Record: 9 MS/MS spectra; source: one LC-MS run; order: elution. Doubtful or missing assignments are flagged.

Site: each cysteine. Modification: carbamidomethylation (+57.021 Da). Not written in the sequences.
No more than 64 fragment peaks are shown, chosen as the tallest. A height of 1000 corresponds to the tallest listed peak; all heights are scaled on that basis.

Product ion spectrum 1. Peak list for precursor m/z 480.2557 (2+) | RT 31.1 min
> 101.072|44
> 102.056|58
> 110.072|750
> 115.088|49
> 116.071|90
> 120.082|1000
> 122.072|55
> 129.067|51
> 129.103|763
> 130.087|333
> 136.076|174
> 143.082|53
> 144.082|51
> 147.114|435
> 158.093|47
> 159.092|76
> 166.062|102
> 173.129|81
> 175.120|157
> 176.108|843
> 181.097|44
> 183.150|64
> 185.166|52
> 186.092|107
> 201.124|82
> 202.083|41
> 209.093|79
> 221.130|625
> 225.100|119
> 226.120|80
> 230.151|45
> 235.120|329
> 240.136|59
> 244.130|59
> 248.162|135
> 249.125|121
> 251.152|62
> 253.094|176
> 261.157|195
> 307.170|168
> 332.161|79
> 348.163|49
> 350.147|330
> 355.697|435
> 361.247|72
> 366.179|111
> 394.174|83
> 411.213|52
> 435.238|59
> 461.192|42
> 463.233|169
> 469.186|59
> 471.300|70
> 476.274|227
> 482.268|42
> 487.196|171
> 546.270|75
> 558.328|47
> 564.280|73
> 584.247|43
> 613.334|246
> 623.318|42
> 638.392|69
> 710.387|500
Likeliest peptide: FTPHDITK selected as M+1, 0.99
Mods: none
Molecular formula: C44H67N11O13
Calculated mass: 957.4920 Da
Bonds covered: 6 of 7
Organism: Candida albicans
Interpreted peaks: 110.072 imm. H, 120.082 imm. F, 129.103 y1-H2O, 130.087 y1-NH3, 147.114 y1, 221.130 a2, 225.100 internal-HD-CO, 230.151 y2-H2O, 235.120 internal-PH, 248.162 y2, 249.125 b2, 253.094 internal-HD, 307.170 y5^2, 350.147 internal-PHD, 355.697 y6^2, 361.247 y3, 366.179 internal-HDI, 463.233 internal-PHDI, 476.274 y4, 564.280 internal-PHDIT, 613.334 y5, 710.387 y6

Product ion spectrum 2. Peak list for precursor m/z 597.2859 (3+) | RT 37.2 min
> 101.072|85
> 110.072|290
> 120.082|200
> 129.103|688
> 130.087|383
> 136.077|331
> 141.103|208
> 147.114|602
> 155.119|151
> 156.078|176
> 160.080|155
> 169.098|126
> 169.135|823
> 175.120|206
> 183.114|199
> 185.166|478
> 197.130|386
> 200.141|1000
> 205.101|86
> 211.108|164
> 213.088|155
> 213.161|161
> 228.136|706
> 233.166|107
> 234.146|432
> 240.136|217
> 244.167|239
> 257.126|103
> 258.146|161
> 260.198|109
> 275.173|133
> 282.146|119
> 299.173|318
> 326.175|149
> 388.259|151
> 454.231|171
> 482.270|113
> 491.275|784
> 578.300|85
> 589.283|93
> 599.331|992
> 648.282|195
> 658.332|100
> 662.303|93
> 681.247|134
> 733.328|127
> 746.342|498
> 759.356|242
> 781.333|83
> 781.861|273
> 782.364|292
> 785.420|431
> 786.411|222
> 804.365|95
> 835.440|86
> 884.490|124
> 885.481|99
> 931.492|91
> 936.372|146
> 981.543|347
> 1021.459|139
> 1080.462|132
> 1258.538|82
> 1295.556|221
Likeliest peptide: NLAPVSQGGGQPPSEDSK and a sodium ion in place of a proton (+21.982 Da), position not fixed by the fragments, 0.40 or anything else, 0.60
Interpreted peaks: 101.072 imm. Q, 129.103 y1-H2O, 130.087 y1-NH3, 147.114 y1, 200.141 a2, 211.108 b2-NH3, 228.136 b2, 234.146 y2, 282.146 b3-NH3, 299.173 b3, 648.282 y13^2, 746.342 y15^2, 781.333 y7, 781.861 y16^2, 782.364 y16^2+i, 1080.462 y11, 1295.556 y13

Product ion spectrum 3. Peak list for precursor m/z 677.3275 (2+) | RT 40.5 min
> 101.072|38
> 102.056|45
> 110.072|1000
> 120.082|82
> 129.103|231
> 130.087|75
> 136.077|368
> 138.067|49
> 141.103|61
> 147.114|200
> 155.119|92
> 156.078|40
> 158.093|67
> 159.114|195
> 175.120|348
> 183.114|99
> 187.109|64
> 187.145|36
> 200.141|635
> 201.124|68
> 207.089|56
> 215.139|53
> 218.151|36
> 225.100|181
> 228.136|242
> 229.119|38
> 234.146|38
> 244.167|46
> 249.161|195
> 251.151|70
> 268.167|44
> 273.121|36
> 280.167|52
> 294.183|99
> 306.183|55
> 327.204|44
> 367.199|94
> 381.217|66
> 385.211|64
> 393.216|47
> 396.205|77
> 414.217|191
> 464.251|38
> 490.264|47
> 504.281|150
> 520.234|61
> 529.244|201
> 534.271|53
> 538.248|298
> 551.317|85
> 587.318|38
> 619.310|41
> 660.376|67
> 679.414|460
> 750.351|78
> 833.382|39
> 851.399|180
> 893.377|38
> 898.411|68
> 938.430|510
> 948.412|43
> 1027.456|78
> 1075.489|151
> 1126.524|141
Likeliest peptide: YIHSTMDTIDR selected as M+2, 0.99
Mods: none
Molecular formula: C57H90N16O20S
Calculated mass: 1350.6238 Da
Bonds covered: 7 of 10
Organism: Candida albicans
Interpreted peaks: 110.072 imm. H, 136.077 imm. Y, 158.093 y1-NH3, 175.120 y1, 187.145 internal-TI-CO, 201.124 internal-ID-CO, 207.089 internal-HS-H2O, 215.139 internal-TI, 225.100 internal-HS, 229.119 internal-ID, 249.161 a2, 251.151 internal-IH, 273.121 y2-NH3, 396.205 b3-H2O, 414.217 b3, 504.281 y4, 529.244 y9-H2O^2, 538.248 y9^2, 619.310 y5, 750.351 y6, 833.382 y7-H2O, 851.399 y7, 938.430 y8, 1075.489 y9

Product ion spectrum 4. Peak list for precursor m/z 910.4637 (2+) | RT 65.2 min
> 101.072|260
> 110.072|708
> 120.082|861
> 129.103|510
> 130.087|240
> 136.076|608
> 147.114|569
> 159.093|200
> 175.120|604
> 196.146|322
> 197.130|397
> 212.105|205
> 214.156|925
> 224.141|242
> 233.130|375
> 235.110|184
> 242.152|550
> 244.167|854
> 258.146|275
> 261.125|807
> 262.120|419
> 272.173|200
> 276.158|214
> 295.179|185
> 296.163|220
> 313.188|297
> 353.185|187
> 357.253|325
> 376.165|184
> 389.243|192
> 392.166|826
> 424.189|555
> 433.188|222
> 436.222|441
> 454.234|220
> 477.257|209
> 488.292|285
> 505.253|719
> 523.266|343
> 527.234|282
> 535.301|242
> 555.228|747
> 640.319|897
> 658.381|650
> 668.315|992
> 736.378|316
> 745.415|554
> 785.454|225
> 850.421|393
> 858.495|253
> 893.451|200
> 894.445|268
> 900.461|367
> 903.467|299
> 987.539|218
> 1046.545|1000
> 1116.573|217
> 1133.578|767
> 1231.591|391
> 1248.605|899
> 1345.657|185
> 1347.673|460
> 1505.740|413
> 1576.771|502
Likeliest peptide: QLAGTVDSPVNGGVGQYR selected as M+2, 0.99
Mods: none
Molecular formula: C77H124N24O27
Calculated mass: 1816.9068 Da
Bonds covered: 10 of 17
Organism: Candida albicans
Interpreted peaks: 101.072 a1, 136.076 imm. Y, 175.120 y1, 197.130 internal-PV, 214.156 a2, 224.141 b2-H2O, 242.152 b2, 258.146 internal-GTV, 295.179 b3-H2O, 296.163 b3-NH3, 313.188 b3, 353.185 b4-NH3, 454.234 b5-NH3, 505.253 y4-H2O, 523.266 y4, 736.378 y7, 850.421 y8, 900.461 precursor-H2O^2, 1046.545 y10, 1133.578 y11, 1248.605 y12, 1347.673 y13, 1505.740 y15, 1576.771 y16

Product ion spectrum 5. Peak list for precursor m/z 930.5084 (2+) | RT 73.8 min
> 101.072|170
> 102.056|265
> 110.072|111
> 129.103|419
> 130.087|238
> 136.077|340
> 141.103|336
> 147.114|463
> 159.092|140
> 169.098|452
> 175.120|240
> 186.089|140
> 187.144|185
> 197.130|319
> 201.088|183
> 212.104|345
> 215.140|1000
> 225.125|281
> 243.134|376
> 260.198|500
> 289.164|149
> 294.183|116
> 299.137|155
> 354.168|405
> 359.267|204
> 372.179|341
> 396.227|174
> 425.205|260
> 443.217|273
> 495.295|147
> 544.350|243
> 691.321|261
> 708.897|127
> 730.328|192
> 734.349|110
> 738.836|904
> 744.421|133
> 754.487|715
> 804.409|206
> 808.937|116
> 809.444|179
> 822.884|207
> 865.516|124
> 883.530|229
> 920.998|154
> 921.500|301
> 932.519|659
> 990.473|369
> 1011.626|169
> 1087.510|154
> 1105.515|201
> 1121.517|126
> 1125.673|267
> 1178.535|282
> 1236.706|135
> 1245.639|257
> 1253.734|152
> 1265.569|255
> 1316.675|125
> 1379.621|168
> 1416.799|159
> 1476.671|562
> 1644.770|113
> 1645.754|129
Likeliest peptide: EIEAYQNKEPLGQVLK selected as M+1, 0.99
Mods: none
Molecular formula: C83H135N21O27
Calculated mass: 1857.9836 Da
Bonds covered: 12 of 15
Organism: Candida albicans
Interpreted peaks: 101.072 imm. Q, 102.056 a1, 129.103 y1-H2O, 130.087 y1-NH3, 136.077 imm. Y, 147.114 y1, 186.089 internal-GQ, 201.088 internal-EA, 215.140 a2, 225.125 b2-H2O, 243.134 b2, 260.198 y2, 354.168 b3-H2O, 359.267 y3, 372.179 b3, 396.227 internal-PLGQ, 425.205 b4-H2O, 443.217 b4, 495.295 internal-PLGQV, 544.350 y5, 708.897 y12^2, 734.349 b6, 744.421 y13^2, 754.487 y7, 808.937 y14^2, 809.444 y14^2+i, 865.516 y8-H2O, 883.530 y8, 920.998 precursor-H2O^2, 921.500 precursor-NH3^2, 1011.626 y9, 1087.510 b9-H2O, 1105.515 b9, 1125.673 y10, 1236.706 y11-NH3, 1253.734 y11, 1416.799 y12

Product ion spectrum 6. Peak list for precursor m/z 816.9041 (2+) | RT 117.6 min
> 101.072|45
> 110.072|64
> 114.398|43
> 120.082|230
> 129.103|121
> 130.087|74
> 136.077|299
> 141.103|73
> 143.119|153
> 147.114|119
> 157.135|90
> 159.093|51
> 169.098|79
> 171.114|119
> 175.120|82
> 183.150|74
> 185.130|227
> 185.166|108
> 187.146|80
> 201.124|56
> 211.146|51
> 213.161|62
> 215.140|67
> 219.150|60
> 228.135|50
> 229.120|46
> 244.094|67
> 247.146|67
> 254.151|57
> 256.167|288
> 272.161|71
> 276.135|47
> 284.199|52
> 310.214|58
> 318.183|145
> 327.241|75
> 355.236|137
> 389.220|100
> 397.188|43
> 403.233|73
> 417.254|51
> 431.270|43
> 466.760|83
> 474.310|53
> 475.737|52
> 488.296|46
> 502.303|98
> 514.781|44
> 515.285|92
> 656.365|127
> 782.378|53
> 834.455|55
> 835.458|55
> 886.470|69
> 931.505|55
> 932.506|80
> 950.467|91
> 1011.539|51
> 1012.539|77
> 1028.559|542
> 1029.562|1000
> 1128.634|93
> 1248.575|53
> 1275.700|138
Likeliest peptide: GLTLEEIDELYSTK with a sodium ion in place of a proton (+21.982 Da); the site is not settled, 0.35 or anything else, 0.65
Interpreted peaks: 129.103 y1-H2O, 130.087 y1-NH3, 136.077 imm. Y, 143.119 a2, 147.114 y1, 171.114 b2, 254.151 b3-H2O, 272.161 b3, 1248.575 y10

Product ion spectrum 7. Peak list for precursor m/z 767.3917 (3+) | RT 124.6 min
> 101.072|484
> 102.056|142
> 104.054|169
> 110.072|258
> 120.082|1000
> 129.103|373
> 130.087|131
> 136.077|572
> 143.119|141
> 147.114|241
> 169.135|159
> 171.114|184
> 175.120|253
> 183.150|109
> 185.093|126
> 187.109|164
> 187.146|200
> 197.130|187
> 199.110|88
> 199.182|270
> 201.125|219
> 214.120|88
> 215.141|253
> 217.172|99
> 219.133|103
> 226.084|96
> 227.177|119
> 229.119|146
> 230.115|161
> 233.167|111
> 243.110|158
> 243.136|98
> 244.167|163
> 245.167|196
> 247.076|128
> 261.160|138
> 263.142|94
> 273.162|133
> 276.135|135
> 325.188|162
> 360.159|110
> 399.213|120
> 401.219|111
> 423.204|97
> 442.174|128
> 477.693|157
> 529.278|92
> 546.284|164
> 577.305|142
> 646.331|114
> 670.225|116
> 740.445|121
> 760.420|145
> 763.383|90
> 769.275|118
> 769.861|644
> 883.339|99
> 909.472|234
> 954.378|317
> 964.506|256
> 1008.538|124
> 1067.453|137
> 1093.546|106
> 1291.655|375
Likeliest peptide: ITQFFQNQPTEGFTLFSHR selected as M+2, 0.85 or anything else, 0.15
Mods: none
Molecular formula: C106H152N28O30
Calculated mass: 2297.1229 Da
Bonds covered: 8 of 18
Organism: Candida albicans
Interpreted peaks: 101.072 imm. Q, 102.056 imm. E, 110.072 imm. H, 120.082 imm. F, 175.120 y1, 187.146 a2, 197.130 b2-H2O, 215.141 b2, 325.188 b3-H2O, 399.213 y3, 423.204 internal-QFF, 546.284 y4, 646.331 y11^2, 760.420 y6, 964.506 y8, 1093.546 y9, 1291.655 y11

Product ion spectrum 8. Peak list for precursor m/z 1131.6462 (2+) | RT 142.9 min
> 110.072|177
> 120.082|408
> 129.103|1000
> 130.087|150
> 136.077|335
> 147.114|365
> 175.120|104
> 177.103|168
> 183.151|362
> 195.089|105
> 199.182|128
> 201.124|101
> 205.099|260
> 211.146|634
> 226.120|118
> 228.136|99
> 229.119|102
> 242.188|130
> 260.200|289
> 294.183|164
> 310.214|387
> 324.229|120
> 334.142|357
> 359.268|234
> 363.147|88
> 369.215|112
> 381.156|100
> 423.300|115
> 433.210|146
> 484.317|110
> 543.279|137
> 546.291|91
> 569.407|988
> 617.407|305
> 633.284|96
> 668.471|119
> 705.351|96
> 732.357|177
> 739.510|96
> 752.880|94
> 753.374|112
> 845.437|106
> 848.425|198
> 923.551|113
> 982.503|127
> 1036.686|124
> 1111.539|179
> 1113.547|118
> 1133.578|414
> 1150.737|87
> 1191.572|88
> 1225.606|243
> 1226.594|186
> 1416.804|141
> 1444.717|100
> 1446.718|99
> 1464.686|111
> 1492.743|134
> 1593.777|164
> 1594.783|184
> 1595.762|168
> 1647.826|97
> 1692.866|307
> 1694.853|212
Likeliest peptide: GFEVIDALHENPSIAVPIVLK selected as M+1, 0.90
Mods: none
Molecular formula: C105H169N25O30
Calculated mass: 2260.2467 Da
Bonds covered: 16 of 20
Organism: Candida albicans
Interpreted peaks: 110.072 imm. H, 120.082 imm. F, 129.103 y1-H2O, 130.087 y1-NH3, 147.114 y1, 177.103 a2, 183.151 internal-PI-CO, 201.124 internal-SI, 205.099 b2, 211.146 internal-PI, 229.119 internal-EV, 242.188 y2-H2O, 260.200 y2, 310.214 internal-VPI, 334.142 b3, 359.268 y3, 369.215 internal-PSIA, 381.156 internal-HEN, 423.300 internal-PIVL, 433.210 b4, 546.291 b5, 569.407 y5, 668.471 y6, 705.351 b13^2, 732.357 b7, 739.510 y7, 752.880 b14-H2O^2, 753.374 b14-NH3^2, 845.437 b8, 982.503 b9, 1036.686 y10, 1111.539 b10, 1150.737 y11, 1225.606 b11, 1416.804 y13, 1593.777 b15, 1594.783 b15+i, 1692.866 b16

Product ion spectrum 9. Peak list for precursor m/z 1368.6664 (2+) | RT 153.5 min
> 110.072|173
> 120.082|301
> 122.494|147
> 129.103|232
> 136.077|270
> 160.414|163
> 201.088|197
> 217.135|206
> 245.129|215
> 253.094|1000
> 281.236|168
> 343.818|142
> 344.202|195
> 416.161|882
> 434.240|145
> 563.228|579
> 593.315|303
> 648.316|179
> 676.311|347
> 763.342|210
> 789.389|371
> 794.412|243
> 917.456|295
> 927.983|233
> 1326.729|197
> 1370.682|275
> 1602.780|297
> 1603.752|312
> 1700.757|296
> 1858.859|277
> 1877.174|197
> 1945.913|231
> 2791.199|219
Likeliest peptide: DHYFIIGATNPEAGDLAALMAEAESK selected as M+2, 0.90
Mods: none
Molecular formula: C120H184N30O41S
Calculated mass: 2733.2956 Da
Bonds covered: 7 of 25
Organism: Candida albicans
Interpreted peaks: 110.072 imm. H, 120.082 imm. F, 129.103 y1-H2O, 136.077 imm. Y, 201.088 internal-EA, 253.094 b2, 416.161 b3, 563.228 b4, 648.316 a5, 676.311 b5, 789.389 b6, 917.456 b8, 1602.780 y16, 1945.913 y20

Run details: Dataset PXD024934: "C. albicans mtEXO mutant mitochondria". The sample comes from Candida albicans. The study examines how loss of the main mitochondrial RNA-degrading complex (mtEXO) changes the mitochondrial proteome of Candida albicans. Proteins from mitochondria isolated from mutant and control strains were compared by LC-MS/MS. Sample details: material: isolated mitochondria; extract: FASP trypsin digest. Proteolysis: trypsin. MS/MS on LTQ Orbitrap Elite, fragmentation by HCD.